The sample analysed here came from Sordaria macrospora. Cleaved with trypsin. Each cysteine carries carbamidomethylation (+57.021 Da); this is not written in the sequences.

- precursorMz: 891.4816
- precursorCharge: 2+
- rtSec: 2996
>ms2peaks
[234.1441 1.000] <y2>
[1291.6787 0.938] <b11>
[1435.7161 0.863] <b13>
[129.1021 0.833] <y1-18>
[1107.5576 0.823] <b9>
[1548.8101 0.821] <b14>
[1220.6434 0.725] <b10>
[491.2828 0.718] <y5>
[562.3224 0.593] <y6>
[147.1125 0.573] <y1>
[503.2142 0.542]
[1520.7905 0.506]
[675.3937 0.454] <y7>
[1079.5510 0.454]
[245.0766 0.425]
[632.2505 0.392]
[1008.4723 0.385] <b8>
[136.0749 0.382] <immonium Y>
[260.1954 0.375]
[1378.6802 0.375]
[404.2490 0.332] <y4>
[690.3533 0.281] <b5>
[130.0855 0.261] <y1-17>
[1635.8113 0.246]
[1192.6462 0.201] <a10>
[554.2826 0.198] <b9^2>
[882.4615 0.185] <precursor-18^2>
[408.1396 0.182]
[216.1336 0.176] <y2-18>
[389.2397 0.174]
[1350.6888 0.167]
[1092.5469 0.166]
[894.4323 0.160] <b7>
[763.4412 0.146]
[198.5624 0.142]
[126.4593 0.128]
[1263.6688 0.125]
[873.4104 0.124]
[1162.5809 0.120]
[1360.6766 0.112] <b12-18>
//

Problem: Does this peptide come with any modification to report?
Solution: None to report.

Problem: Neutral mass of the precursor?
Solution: 1780.949 Da, i.e. (m/z − 1.00728) × 2.

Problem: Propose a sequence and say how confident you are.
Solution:
  LYRQEGFNVLASGLSK | very strong, 99%

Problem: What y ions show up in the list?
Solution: y1, y2, y4, y5, y6 and y7.

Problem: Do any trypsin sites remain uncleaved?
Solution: It contains 1, located after R3.